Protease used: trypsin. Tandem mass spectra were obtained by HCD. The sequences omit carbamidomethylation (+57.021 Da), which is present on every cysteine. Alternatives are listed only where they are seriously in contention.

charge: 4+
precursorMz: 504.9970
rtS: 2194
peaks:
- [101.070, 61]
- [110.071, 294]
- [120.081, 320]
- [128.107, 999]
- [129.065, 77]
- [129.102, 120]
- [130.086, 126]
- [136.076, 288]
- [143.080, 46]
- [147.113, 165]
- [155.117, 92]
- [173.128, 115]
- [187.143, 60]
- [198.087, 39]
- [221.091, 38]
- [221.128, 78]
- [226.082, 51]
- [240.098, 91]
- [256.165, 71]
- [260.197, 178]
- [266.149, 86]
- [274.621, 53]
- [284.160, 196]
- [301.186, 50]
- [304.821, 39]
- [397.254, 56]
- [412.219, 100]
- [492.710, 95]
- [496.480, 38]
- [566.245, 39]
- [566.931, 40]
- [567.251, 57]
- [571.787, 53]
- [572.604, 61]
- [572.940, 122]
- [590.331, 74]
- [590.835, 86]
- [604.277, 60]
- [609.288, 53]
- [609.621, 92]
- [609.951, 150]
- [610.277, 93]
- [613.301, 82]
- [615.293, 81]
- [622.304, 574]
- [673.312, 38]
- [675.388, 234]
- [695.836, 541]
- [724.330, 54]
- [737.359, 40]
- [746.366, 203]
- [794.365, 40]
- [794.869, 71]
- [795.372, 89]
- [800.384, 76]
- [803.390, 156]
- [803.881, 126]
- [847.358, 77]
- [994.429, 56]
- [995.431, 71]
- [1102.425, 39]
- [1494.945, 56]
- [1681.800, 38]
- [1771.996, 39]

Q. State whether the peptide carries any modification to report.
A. Yes; acetylation on the N-terminus.

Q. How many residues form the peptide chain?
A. Peptide length = 15 residues.

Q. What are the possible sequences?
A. (+42.01)-IQQNTFTRWCNEHLK
Posterior probability: 99%

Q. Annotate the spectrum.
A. {"a1+": 128.107, "y9++": 622.304, "y10++": 695.836, "immonium F": 120.081, "immonium H": 110.071, "y11++": 746.366, "b2+": 284.160, "y2+": 260.197, "y1+": 147.113, "y12++": 803.390, "y1-NH3+": 130.086, "y1-H2O+": 129.102, "b3+": 412.219, "b5-NH3+": 610.277, "y12-NH3++ isotope": 795.372, "b2-H2O+": 266.149, "y9-H2O++": 613.301, "y6+": 800.384, "a2+": 256.165, "y12-NH3++": 794.869, "immonium Q": 101.070, "y3+": 397.254, "b5-H2O+": 609.288, "y8++": 571.787, "y11-H2O++": 737.359, "y12-H2O++": 794.365}

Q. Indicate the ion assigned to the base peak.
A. Peak m/z 128.107 -> a1+: the first residue (I), charge 1+, minus CO.

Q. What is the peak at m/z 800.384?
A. m/z 800.384 is assigned as y6+, that is, the last 6 residues (CNEHLK), charge 1+.

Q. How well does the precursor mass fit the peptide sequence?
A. m/z (calc) = 504.9982; error = -2.3 ppm.